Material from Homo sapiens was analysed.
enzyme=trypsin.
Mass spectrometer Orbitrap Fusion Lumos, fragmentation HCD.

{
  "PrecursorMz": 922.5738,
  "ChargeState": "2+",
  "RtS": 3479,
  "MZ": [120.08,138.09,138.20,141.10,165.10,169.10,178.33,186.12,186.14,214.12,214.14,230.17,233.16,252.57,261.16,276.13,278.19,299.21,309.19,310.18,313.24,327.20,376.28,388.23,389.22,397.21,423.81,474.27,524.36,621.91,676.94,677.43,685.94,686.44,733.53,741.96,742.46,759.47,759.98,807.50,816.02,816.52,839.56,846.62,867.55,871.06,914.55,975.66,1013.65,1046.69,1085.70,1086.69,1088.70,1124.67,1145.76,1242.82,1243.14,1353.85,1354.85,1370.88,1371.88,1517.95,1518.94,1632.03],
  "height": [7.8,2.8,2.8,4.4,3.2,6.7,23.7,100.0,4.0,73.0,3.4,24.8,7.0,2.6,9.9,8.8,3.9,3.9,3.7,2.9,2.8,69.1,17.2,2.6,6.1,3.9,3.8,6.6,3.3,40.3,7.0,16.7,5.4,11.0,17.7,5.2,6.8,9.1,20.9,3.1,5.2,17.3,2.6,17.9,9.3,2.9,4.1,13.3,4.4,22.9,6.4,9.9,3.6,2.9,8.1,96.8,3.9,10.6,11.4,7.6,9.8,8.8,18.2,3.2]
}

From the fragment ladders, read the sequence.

Taking the precursor at m/z 922.5738 with its charge of 2+, we get a neutral mass of 1843.133 Da.

y series | from C-terminus | start H2O + H+ (19.018):
y1 376.28: +357.26 = K(+229.16)
y2 733.53: +357.25 = K(+229.16)
y3 846.62: +113.09 = L/I
y4 975.66: +129.04 = E
y5 1046.69: +71.03 = A
y6 1145.76: +99.07 = V
y7 1242.82: +97.06 = P
y8 1370.88: +128.06 = Q
y9 1517.95: +147.07 = F
From: last y ion; to: whole peptide (MH+); difference: 326.19 = an open gap

b series, read from the N-terminus, beginning at a proton (1.007):
b2 214.12: +213.11 = a gap that could be G + R, or N + V
b3 327.20: +113.08 = L/I
b4 474.27: +147.07 = F

Reading, N- to C-terminus: (213.11 Da)LFQPVAELK[TMT6plex]K[TMT6plex] (unresolved stretches are given as masses). L is written for L/I.

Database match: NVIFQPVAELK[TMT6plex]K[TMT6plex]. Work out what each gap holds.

NV weighs 213.111, for the gap of 213.11.
Its calculated mass is 1843.134 Da, and the precursor gives 1843.133.

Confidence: near certain, 99%
What each peak is: 120.08 -> Imm-F, 186.12 -> a2, 214.12 -> b2, 230.17 -> cleaved tag, 233.16 -> int(IF-CO), 261.16 -> int(IF), 276.13 -> int(FQ), 299.21 -> a3, 309.19 -> b3-H2O, 310.18 -> b3-NH3, 327.20 -> b3, 376.28 -> y1, 389.22 -> int(IFQ), 397.21 -> int(PVAE), 474.27 -> b4, 621.91 -> y7²⁺, 676.94 -> y8-H2O²⁺, 677.43 -> y8-NH3²⁺, 685.94 -> y8²⁺, 733.53 -> y2, 759.47 -> y9²⁺, 807.50 -> y10-NH3²⁺, 816.02 -> y10²⁺, 846.62 -> y3, 867.55 -> int(PVAELK[TMT6plex]), 975.66 -> y4, 1046.69 -> y5, 1145.76 -> y6, 1242.82 -> y7, 1353.85 -> y8-NH3, 1354.85 -> y8-NH3 isotope, 1370.88 -> y8, 1371.88 -> y8 isotope, 1517.95 -> y9